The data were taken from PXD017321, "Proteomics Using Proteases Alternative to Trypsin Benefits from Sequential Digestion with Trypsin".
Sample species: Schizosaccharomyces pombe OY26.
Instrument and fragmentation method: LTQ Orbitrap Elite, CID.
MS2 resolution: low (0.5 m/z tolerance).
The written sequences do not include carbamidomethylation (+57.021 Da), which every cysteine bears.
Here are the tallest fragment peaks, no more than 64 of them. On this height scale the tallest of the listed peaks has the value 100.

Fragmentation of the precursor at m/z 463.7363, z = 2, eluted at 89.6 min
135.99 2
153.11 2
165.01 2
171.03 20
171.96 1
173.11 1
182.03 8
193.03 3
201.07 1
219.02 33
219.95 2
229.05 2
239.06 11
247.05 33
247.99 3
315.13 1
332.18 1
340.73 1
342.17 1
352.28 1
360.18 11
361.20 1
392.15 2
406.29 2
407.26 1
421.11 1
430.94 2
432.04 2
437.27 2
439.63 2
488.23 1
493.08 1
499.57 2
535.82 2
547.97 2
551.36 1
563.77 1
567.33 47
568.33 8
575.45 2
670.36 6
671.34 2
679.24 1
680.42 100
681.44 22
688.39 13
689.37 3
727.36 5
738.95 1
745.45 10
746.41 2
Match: DMLKSLGY - 99%
PTMs: none
Elemental formula: C41H67N9O13S
Monoisotopic mass: 925.4579 Da
Explained intensity: 82%
Cleavages seen: 5 of 7
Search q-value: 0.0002
Residues whose order the peaks leave open: K4-L6
Annotation:
182.03,y1+ +Y
239.06,y2+ +G
567.33,y5+ +KSL
680.42,y6+ +L
406.29,y7++ +M
247.05,b2+ +DM
360.18,b3+ +L
688.39,b6+ +KSL
745.45,b7+ +G
229.05,b2-H2O+
670.36,b6-H2O+
727.36,b7-H2O+
219.02,a2+
361.20,b3+ M+1
568.33,y5+ M+1
681.44,y6+ M+1
689.37,b6+ M+1
746.41,b7+ M+1